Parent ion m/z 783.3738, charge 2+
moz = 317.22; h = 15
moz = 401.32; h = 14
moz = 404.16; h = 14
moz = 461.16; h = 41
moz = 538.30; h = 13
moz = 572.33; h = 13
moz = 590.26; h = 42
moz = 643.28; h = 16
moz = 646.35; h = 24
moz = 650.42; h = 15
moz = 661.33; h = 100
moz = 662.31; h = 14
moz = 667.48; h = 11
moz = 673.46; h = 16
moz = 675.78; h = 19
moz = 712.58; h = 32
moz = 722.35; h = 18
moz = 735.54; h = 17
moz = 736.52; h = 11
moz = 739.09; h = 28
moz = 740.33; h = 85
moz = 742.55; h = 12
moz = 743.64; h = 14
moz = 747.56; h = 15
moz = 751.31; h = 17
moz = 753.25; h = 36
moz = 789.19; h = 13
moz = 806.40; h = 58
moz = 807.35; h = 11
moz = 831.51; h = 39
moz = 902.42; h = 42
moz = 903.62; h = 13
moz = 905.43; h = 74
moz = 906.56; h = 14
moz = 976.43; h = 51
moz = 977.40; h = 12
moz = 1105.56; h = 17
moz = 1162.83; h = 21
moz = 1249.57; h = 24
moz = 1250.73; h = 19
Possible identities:
1. [Acetyl]-STTSSSAAAVAEGSAAR: 0.99
PTMs: acetylation on the N-terminus; Share of listed intensity explained: 63%; Observed mass: 1564.733 Da; Order not shown by the fragments: S1-A7, A15-R17
Peak assignments: y3 at 317.22, b4-H2O at 401.32, y4 at 404.16, y5 at 461.16, y6-H2O at 572.33, y6 at 590.26, y7-H2O at 643.28, b7-H2O at 646.35, y7 at 661.33, y7+i at 662.31, b9 at 806.40, b9+i at 807.35, y9 at 831.51, y10 at 902.42, y10+i at 903.62, b10 at 905.43, b10+i at 906.56, b11 at 976.43, b11+i at 977.40, b12 at 1105.56, b14 at 1249.57, b14+i at 1250.73

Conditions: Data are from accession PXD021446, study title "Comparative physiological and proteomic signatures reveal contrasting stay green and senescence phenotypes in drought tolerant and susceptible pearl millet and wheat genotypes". Species in the dataset: Triticum aestivum and [Pennisetum] glaucum subsp. monodii. Conditions of this sample: extract: total protein, SDS-PAGE pre-fractionated, in-gel tryptic digest. Protease for the digest: trypsin. Fragmentation by CID; spectra measured on LTQ Orbitrap Elite. The fragment scans are low resolution (about ±0.5 m/z).